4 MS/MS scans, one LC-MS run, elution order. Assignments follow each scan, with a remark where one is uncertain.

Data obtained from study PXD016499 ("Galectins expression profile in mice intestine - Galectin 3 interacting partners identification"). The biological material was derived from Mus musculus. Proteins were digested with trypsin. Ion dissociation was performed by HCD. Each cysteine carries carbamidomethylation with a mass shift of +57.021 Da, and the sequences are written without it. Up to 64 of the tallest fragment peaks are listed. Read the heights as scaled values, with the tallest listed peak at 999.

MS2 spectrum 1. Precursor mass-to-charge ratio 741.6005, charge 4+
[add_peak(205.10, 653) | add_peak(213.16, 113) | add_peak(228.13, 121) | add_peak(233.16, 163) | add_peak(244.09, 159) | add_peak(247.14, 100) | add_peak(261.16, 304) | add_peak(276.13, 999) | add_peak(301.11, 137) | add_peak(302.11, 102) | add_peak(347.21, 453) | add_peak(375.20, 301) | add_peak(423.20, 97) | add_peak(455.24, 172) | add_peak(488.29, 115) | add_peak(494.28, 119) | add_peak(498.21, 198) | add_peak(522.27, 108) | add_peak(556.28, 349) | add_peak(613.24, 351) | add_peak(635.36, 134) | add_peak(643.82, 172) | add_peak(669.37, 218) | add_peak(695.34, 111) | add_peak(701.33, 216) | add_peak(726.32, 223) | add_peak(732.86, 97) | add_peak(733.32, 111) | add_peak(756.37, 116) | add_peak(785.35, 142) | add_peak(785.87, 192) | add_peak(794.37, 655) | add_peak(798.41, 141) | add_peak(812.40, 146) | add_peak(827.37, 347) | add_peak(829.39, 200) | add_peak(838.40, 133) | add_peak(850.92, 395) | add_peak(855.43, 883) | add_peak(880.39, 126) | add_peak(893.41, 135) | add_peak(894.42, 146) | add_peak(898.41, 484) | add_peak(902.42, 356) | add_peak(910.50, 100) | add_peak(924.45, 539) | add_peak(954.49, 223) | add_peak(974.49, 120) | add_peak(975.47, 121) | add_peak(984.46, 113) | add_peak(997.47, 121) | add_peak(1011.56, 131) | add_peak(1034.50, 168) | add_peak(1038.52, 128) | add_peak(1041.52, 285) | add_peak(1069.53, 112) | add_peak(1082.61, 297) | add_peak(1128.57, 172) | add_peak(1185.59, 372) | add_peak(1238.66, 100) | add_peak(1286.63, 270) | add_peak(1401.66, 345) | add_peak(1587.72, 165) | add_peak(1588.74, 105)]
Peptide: not identified

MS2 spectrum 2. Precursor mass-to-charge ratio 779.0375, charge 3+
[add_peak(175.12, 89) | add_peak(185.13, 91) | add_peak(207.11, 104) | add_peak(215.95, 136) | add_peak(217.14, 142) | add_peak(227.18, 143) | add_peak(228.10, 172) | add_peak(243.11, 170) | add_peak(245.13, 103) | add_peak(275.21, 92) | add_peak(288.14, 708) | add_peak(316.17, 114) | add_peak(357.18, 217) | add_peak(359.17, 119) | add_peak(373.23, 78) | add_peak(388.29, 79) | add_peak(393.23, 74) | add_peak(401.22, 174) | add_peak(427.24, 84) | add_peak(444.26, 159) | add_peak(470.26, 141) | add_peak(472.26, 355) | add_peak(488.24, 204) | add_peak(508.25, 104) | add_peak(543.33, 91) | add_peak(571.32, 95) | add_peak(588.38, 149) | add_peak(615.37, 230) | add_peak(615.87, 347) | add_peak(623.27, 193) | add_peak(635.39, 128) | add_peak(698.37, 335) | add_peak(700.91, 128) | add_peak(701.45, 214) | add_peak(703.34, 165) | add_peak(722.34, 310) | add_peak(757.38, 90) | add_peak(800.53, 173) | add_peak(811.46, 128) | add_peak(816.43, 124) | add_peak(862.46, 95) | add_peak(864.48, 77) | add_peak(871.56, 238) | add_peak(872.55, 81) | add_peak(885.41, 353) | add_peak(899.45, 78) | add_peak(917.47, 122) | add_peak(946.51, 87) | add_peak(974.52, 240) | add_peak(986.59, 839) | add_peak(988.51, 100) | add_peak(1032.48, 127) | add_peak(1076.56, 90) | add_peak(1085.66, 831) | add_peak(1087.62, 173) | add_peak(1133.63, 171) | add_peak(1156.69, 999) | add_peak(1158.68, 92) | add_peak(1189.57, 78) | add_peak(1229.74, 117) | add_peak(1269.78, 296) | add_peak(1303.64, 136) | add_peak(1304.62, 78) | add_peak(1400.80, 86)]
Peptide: (+26.02)-REYLDLTASNNFYVDDFAR
Match confidence: 50%
Runners-up: none of these 50%
Assigned peaks:
[add_peak(175.12, 89) y1+ | add_peak(185.13, 91) ? | add_peak(207.11, 104) ? | add_peak(215.95, 136) ? | add_peak(217.14, 142) ? | add_peak(227.18, 143) ? | add_peak(228.10, 172) ? | add_peak(243.11, 170) ? | add_peak(245.13, 103) ? | add_peak(275.21, 92) ? | add_peak(288.14, 708) ? | add_peak(316.17, 114) ? | add_peak(357.18, 217) ? | add_peak(359.17, 119) ? | add_peak(373.23, 78) ? | add_peak(388.29, 79) ? | add_peak(393.23, 74) y3+ | add_peak(401.22, 174) ? | add_peak(427.24, 84) ? | add_peak(444.26, 159) ? | add_peak(470.26, 141) ? | add_peak(472.26, 355) ? | add_peak(488.24, 204) ? | add_peak(508.25, 104) y4+ | add_peak(543.33, 91) ? | add_peak(571.32, 95) ? | add_peak(588.38, 149) ? | add_peak(615.37, 230) ? | add_peak(615.87, 347) ? | add_peak(623.27, 193) y5+ | add_peak(635.39, 128) ? | add_peak(698.37, 335) ? | add_peak(700.91, 128) ? | add_peak(701.45, 214) ? | add_peak(703.34, 165) b5+ | add_peak(722.34, 310) y6+ | add_peak(757.38, 90) ? | add_peak(800.53, 173) ? | add_peak(811.46, 128) ? | add_peak(816.43, 124) b6+ | add_peak(862.46, 95) ? | add_peak(864.48, 77) ? | add_peak(871.56, 238) ? | add_peak(872.55, 81) ? | add_peak(885.41, 353) y7+ | add_peak(899.45, 78) b7-H2O+ | add_peak(917.47, 122) b7+ | add_peak(946.51, 87) ? | add_peak(974.52, 240) ? | add_peak(986.59, 839) ? | add_peak(988.51, 100) b8+ | add_peak(1032.48, 127) y8+ | add_peak(1076.56, 90) ? | add_peak(1085.66, 831) ? | add_peak(1087.62, 173) ? | add_peak(1133.63, 171) ? | add_peak(1156.69, 999) ? | add_peak(1158.68, 92) ? | add_peak(1189.57, 78) b10+ | add_peak(1229.74, 117) ? | add_peak(1269.78, 296) ? | add_peak(1303.64, 136) b11+ | add_peak(1304.62, 78) ? | add_peak(1400.80, 86) ?]

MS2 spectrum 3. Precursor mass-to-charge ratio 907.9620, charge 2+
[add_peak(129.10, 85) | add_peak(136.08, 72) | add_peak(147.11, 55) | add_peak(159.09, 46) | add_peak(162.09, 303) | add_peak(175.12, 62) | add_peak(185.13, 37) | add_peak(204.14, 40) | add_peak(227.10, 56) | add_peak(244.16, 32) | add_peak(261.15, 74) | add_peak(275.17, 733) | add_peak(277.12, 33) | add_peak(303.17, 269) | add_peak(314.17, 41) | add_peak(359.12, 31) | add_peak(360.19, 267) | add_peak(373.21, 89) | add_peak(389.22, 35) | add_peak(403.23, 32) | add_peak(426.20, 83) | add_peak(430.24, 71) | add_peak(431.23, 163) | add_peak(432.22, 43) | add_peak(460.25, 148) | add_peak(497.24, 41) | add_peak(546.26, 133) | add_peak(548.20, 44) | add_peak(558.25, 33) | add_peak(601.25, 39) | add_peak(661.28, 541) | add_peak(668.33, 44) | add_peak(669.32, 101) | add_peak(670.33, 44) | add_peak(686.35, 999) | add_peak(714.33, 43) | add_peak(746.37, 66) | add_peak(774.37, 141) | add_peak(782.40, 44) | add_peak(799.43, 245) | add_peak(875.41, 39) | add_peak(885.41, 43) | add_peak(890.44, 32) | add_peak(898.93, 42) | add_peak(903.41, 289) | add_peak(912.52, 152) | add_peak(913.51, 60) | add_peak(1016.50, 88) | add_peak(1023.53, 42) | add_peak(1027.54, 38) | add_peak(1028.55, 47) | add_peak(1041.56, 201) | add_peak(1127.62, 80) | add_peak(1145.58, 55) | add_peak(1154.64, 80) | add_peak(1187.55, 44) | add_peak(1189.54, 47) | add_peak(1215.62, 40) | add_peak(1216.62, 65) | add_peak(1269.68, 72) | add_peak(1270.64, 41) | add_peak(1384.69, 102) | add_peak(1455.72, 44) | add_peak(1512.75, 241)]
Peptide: (+26.02)-IYGADDIELLPEAQNK
Match confidence: 90%
Modified residues: an acetaldehyde adduct on the N-terminus | Bonds covered: 13 of 15 | Taxon: Mus musculus
Assigned peaks:
[add_peak(129.10, 85) y1-H2O+ | add_peak(136.08, 72) Imm-Y | add_peak(147.11, 55) y1+ | add_peak(159.09, 46) ? | add_peak(162.09, 303) ? | add_peak(175.12, 62) ? | add_peak(185.13, 37) ? | add_peak(204.14, 40) ? | add_peak(227.10, 56) internal PE | add_peak(244.16, 32) ? | add_peak(261.15, 74) y2+ | add_peak(275.17, 733) a2+ | add_peak(277.12, 33) ? | add_peak(303.17, 269) b2+ | add_peak(314.17, 41) ? | add_peak(359.12, 31) internal GADD | add_peak(360.19, 267) b3+ | add_peak(373.21, 89) ? | add_peak(389.22, 35) y3+ | add_peak(403.23, 32) a4+ | add_peak(426.20, 83) internal PEAQ | add_peak(430.24, 71) ? | add_peak(431.23, 163) b4+ | add_peak(432.22, 43) ? | add_peak(460.25, 148) y4+ | add_peak(497.24, 41) ? | add_peak(546.26, 133) b5+ | add_peak(548.20, 44) ? | add_peak(558.25, 33) ? | add_peak(601.25, 39) ? | add_peak(661.28, 541) b6+ | add_peak(668.33, 44) y6-H2O+ | add_peak(669.32, 101) y6-NH3+ | add_peak(670.33, 44) ? | add_peak(686.35, 999) y6+ | add_peak(714.33, 43) ? | add_peak(746.37, 66) ? | add_peak(774.37, 141) b7+ | add_peak(782.40, 44) y7-NH3+ | add_peak(799.43, 245) y7+ | add_peak(875.41, 39) ? | add_peak(885.41, 43) ? | add_peak(890.44, 32) ? | add_peak(898.93, 42) ? | add_peak(903.41, 289) b8+ | add_peak(912.52, 152) y8+ | add_peak(913.51, 60) ? | add_peak(1016.50, 88) b9+ | add_peak(1023.53, 42) ? | add_peak(1027.54, 38) ? | add_peak(1028.55, 47) ? | add_peak(1041.56, 201) y9+ | add_peak(1127.62, 80) ? | add_peak(1145.58, 55) ? | add_peak(1154.64, 80) y10+ | add_peak(1187.55, 44) ? | add_peak(1189.54, 47) ? | add_peak(1215.62, 40) ? | add_peak(1216.62, 65) ? | add_peak(1269.68, 72) y11+ | add_peak(1270.64, 41) ? | add_peak(1384.69, 102) y12+ | add_peak(1455.72, 44) y13+ | add_peak(1512.75, 241) y14+]

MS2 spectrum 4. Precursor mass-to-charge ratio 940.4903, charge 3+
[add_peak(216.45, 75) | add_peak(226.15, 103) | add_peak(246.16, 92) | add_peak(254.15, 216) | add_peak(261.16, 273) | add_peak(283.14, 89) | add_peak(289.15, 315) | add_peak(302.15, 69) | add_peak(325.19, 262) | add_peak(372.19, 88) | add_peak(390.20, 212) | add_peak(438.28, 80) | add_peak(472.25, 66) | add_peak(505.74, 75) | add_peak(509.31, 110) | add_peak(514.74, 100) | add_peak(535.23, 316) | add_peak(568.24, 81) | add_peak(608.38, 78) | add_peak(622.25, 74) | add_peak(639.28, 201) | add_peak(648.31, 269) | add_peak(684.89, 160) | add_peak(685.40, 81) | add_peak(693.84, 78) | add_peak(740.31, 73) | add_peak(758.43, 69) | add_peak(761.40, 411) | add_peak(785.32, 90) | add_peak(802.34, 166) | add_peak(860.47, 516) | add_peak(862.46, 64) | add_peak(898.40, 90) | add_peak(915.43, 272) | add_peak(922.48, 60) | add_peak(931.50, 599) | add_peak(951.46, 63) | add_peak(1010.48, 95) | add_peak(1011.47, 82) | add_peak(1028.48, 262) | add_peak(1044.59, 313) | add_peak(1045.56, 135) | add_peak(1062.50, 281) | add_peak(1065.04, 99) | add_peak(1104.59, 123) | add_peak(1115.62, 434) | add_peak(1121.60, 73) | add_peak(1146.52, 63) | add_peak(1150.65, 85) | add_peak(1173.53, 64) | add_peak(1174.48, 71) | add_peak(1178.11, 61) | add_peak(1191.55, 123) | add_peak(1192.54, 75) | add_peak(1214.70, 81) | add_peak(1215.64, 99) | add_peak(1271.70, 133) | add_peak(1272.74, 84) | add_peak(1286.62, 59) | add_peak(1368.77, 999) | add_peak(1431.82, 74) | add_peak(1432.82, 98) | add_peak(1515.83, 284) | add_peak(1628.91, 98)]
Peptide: (+42.01)-VFTPGQGNNAYIFPGVALAVILCEAR
Match confidence: 65%
Runners-up: none of these 35%
Assigned peaks:
[add_peak(216.45, 75) ? | add_peak(226.15, 103) ? | add_peak(246.16, 92) y2+ | add_peak(254.15, 216) internal PGV | add_peak(261.16, 273) a2+ | add_peak(283.14, 89) internal PGQ | add_peak(289.15, 315) b2+ | add_peak(302.15, 69) internal FPG | add_peak(325.19, 262) internal PGVA | add_peak(372.19, 88) b3-H2O+ | add_peak(390.20, 212) b3+ | add_peak(438.28, 80) ? | add_peak(472.25, 66) ? | add_peak(505.74, 75) ? | add_peak(509.31, 110) internal PGVALA | add_peak(514.74, 100) ? | add_peak(535.23, 316) y4+ | add_peak(568.24, 81) internal PGQGNN | add_peak(608.38, 78) ? | add_peak(622.25, 74) ? | add_peak(639.28, 201) ? | add_peak(648.31, 269) y5+ | add_peak(684.89, 160) y13++ | add_peak(685.40, 81) ? | add_peak(693.84, 78) ? | add_peak(740.31, 73) ? | add_peak(758.43, 69) y14++ | add_peak(761.40, 411) y6+ | add_peak(785.32, 90) ? | add_peak(802.34, 166) ? | add_peak(860.47, 516) y7+ | add_peak(862.46, 64) ? | add_peak(898.40, 90) ? | add_peak(915.43, 272) ? | add_peak(922.48, 60) ? | add_peak(931.50, 599) y8+ | add_peak(951.46, 63) ? | add_peak(1010.48, 95) ? | add_peak(1011.47, 82) ? | add_peak(1028.48, 262) b10+ | add_peak(1044.59, 313) y9+ | add_peak(1045.56, 135) ? | add_peak(1062.50, 281) ? | add_peak(1065.04, 99) ? | add_peak(1104.59, 123) ? | add_peak(1115.62, 434) y10+ | add_peak(1121.60, 73) ? | add_peak(1146.52, 63) ? | add_peak(1150.65, 85) ? | add_peak(1173.53, 64) b11-H2O+ | add_peak(1174.48, 71) ? | add_peak(1178.11, 61) ? | add_peak(1191.55, 123) ? | add_peak(1192.54, 75) ? | add_peak(1214.70, 81) y11+ | add_peak(1215.64, 99) ? | add_peak(1271.70, 133) y12+ | add_peak(1272.74, 84) ? | add_peak(1286.62, 59) b12-H2O+ | add_peak(1368.77, 999) y13+ | add_peak(1431.82, 74) ? | add_peak(1432.82, 98) ? | add_peak(1515.83, 284) y14+ | add_peak(1628.91, 98) y15+]